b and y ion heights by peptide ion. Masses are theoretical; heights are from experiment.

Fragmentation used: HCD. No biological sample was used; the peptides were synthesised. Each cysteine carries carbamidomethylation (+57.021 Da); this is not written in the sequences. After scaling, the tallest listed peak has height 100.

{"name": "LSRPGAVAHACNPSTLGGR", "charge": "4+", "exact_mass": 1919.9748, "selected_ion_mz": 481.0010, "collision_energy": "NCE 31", "mz_array": [175.119, 201.123, 201.627, 232.140, 289.162, 357.224, 402.246, 412.208, 445.254, 481.230, 489.909, 507.253, 560.788, 563.955, 603.304, 617.809, 760.375], "intensity_array": [10, 3, 3, 4, 77, 2, 100, 1, 4, 52, 1, 3, 3, 42, 3, 5, 6], "annotation": ["y1", "b2", "y4^2", "y2", "y3", "b3", "y4", "b12^3", "b9^2", "y9^2", "y15^3", "b15^3", "b11^2", "b17^3", "y18^3", "b12^2", "b15^2"]}

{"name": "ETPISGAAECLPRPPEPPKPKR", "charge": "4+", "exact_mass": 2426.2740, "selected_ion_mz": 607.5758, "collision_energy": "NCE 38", "mz_array": [175.119, 200.637, 231.098, 313.211, 361.737, 400.267, 523.311, 524.633, 591.326, 601.362, 625.414, 649.888, 656.325, 706.430, 722.467, 786.446, 850.967, 886.485, 922.004, 950.515, 994.031, 1045.615], "intensity_array": [34, 3, 8, 5, 40, 18, 10, 3, 5, 4, 21, 100, 3, 29, 40, 78, 49, 39, 8, 19, 43, 12], "annotation": ["y1", "y3^2", "b2", "y5^2", "y6^2", "y3", "y9^2", "y13^3", "y15^3", "y10^2", "y5", "y11^2", "b7", "y12^2", "y6", "y13^2", "y14^2", "y15^2", "y16^2", "y17^2", "y18^2", "y9"]}

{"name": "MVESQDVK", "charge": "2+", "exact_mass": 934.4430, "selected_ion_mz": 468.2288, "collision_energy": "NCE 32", "mz_array": [147.113, 231.116, 246.181, 360.159, 361.208, 402.709, 489.267, 576.299, 690.276, 705.341, 789.345, 804.410], "intensity_array": [11, 26, 26, 3, 9, 2, 4, 31, 2, 100, 3, 42], "annotation": ["y1", "b2", "y2", "b3", "y3", "y7^2", "y4", "y5", "b6", "y6", "b7", "y7"]}

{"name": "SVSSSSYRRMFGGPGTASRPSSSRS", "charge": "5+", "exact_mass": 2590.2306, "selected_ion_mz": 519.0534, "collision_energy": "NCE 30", "mz_array": [106.050, 187.108, 310.654, 397.202, 432.220, 467.739, 468.223, 518.263, 546.773, 595.300, 620.300, 652.321, 701.830, 725.855, 748.359], "intensity_array": [36, 100, 12, 23, 9, 26, 7, 28, 42, 42, 84, 23, 24, 18, 10], "annotation": ["y1", "b2", "y6^2", "y12^3", "y8^2", "y9^2", "b13^3", "y10^2", "y11^2", "y12^2", "y6", "y14^2", "b13^2", "y15^2", "b22^3"]}

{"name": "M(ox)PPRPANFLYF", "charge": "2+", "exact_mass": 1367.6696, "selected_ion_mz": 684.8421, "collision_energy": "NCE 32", "mz_array": [166.086, 245.095, 329.150, 390.695, 464.229, 498.249, 520.771, 602.303, 666.339, 780.382, 927.451, 1040.535, 1124.589, 1203.598, 1221.641], "intensity_array": [17, 2, 56, 24, 79, 6, 20, 3, 2, 43, 80, 100, 4, 8, 1], "annotation": ["y1", "b2", "y2", "b7^2", "b8^2", "b4", "b9^2", "b10^2", "b6", "b7", "b8", "b9", "y9", "b10", "y10"]}

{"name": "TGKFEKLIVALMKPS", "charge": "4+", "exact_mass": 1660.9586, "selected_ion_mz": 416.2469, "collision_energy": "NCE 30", "mz_array": [106.050, 159.076, 203.103, 231.623, 287.171, 288.165, 331.198, 373.217, 402.734, 429.760, 434.240, 459.272, 459.276, 462.238, 486.302, 508.811, 544.329, 563.282, 575.322, 646.359, 691.377, 804.461, 858.512, 917.545], "intensity_array": [3, 5, 100, 2, 6, 11, 27, 6, 10, 13, 6, 19, 19, 51, 7, 7, 8, 12, 17, 16, 6, 13, 2, 4], "annotation": ["y1", "b2", "y2", "y4^2", "b3", "y5^2", "y3", "y7^2", "b7^2", "y8^2", "b4", "y12^3", "b8^2", "y4", "y9^2", "b9^2", "b10^2", "b5", "y5", "y6", "b6", "b7", "y8", "b8"]}

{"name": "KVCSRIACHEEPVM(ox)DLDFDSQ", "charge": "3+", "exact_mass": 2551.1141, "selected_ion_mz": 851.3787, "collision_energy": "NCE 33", "mz_array": [147.076, 228.171, 234.108, 349.135, 496.204, 556.776, 621.298, 631.334, 685.819, 734.345, 783.879, 815.456, 857.397, 914.911, 971.453, 1028.966, 1102.500, 1112.545, 1160.014, 1241.588, 1370.630], "intensity_array": [100, 2, 71, 7, 4, 11, 26, 6, 63, 20, 31, 6, 11, 26, 8, 22, 6, 7, 4, 7, 12], "annotation": ["y1", "b2", "y2", "y3", "y4", "b9^2", "b10^2", "b5", "b11^2", "b12^2", "b13^2", "b7", "b14^2", "b15^2", "b16^2", "b17^2", "b18^2", "b9", "b19^2", "b10", "b11"]}

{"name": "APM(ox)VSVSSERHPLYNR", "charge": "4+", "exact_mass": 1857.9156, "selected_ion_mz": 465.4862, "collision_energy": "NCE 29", "mz_array": [169.097, 175.119, 289.162, 316.133, 319.179, 331.685, 391.204, 400.214, 420.214, 452.225, 453.237, 478.265, 482.248, 502.233, 515.271, 542.786, 564.283, 565.309, 586.302, 596.633, 599.288, 601.301, 629.818, 662.362, 679.352, 722.868, 772.402, 845.920], "intensity_array": [12, 10, 3, 4, 4, 100, 3, 6, 12, 55, 18, 8, 23, 4, 26, 5, 60, 22, 25, 44, 16, 4, 66, 15, 23, 68, 21, 6], "annotation": ["b2", "y1", "y2", "b3", "y7^3", "y5^2", "y9^3", "y6^2", "y10^3", "y3", "y11^3", "y7^2", "y12^3", "b5", "y13^3", "y8^2", "y14^3", "y4", "y9^2", "y15^3", "b11^2", "b6", "y10^2", "y5", "y11^2", "y12^2", "y13^2", "y14^2"]}